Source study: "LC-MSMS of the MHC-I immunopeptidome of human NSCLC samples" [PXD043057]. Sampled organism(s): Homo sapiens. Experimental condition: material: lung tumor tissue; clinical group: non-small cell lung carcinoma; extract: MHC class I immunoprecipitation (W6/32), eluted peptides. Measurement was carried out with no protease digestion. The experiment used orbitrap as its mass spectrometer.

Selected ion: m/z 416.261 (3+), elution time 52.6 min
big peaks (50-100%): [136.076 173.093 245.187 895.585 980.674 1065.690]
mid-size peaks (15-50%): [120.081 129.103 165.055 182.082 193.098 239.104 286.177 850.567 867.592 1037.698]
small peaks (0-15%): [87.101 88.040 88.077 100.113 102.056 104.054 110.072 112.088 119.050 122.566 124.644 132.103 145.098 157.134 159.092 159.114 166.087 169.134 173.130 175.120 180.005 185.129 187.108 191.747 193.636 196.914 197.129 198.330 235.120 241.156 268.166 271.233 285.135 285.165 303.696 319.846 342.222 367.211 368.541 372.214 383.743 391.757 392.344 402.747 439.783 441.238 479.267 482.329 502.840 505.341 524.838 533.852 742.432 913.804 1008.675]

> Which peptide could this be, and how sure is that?
KRLERVIIGY (good, 95%)

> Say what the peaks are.
182.082 → y1
239.104 → y2
342.222 → b5^2
391.757 → b6^2
895.585 → b7
1008.675 → b8
1065.690 → b9
439.783 → b7-NH3^2
524.838 → b9-NH3^2
867.592 → a7
980.674 → a8
1037.698 → a9
102.056 → imm. E
112.088 → imm. R-NH3
136.076 → imm. Y